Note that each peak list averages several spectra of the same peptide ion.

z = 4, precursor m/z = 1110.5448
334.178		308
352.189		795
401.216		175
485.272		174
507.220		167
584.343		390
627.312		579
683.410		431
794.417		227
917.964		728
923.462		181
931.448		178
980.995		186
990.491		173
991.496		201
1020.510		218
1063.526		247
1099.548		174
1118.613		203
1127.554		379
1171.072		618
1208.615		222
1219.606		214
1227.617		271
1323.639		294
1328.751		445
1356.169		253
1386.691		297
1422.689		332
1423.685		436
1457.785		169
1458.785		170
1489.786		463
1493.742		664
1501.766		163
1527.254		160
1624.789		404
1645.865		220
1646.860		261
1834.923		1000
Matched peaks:
485.272,b5
584.343,b6
627.312,int(PIMGLD)
683.410,b7
794.417,y6
917.964,y15^2+
923.462,y7
991.496,y16^2+
1063.526,y18^2+
1127.554,y20^2+
1171.072,y21^2+
1208.615,y9
1227.617,y22^2+
1323.639,y10
1356.169,y25^2+
1493.742,y12
1624.789,y13
1834.923,y15
Putative peptide: GDKLAVVSTAN(deam)QDSPLMGEAISGASGFPIMGLDVWEHAYYLK
How sure: 90%
Calculated mass: 4438.1501 Da
Protein: Superoxide dismutase [Mn] (sodA, P00448)
Order not fixed by the main ion series: G1-A5, S8-M17, G18-A20, G23-A24, S25-G26, P28-I29, G31-L32, V34-W35, H37-K42

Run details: Taxonomy: Escherichia coli. How were the ions fragmented? By HCD.